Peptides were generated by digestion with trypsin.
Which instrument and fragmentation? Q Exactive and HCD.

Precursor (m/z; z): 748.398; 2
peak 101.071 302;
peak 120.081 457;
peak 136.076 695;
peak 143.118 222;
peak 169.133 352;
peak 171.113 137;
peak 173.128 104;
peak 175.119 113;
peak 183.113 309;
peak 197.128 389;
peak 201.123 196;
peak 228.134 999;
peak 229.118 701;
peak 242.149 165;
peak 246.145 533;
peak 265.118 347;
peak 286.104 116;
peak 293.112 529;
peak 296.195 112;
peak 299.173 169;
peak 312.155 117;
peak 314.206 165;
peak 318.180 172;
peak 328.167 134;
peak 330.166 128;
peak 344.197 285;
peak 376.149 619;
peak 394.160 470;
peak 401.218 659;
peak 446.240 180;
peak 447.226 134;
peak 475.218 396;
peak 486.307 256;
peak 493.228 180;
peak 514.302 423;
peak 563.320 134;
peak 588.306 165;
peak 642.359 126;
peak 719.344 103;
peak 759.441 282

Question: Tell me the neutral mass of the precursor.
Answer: Applying (m/z − 1.00728) × 2 yields 1494.781 Da.

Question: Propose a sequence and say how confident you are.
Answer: YETVIMPVFGIQV
Match confidence: 99%
Competing matches: none found

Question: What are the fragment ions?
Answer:
- y2, 246.15
- y5, 563.32
- y7, 759.44
- b2, 293.11
- b3, 394.16
- b4, 493.23
- y2-H2O, 228.13
- y2-NH3, 229.12
- b3-H2O, 376.15
- b4-H2O, 475.22
- b5-H2O, 588.31
- b6-H2O, 719.34
- a2, 265.12
- internal GI-CO, 143.12
- internal PV-CO, 169.13
- internal GI, 171.11
- internal TV-CO, 173.13
- internal TV-H2O, 183.11
- internal PV, 197.13
- internal TV, 201.12
- internal IQ, 242.15
- internal TVI-H2O, 296.20
- internal GIQ, 299.17
- internal ETV-H2O, 312.16
- internal TVI, 314.21
- internal FGI, 318.18
- internal MPV, 328.17
- internal ETV, 330.17
- internal VIM, 344.20
- internal PVFG, 401.22
- internal FGIQ, 446.24
- internal PVFGI, 514.30
- internal PVFGIQ, 642.36
- Q immonium, 101.07
- F immonium, 120.08
- Y immonium, 136.08

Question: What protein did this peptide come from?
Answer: FACT complex subunit spt16 (dre4, Q8IRG6), residues 541 to 553.

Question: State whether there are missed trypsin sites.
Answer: The peptide contains none.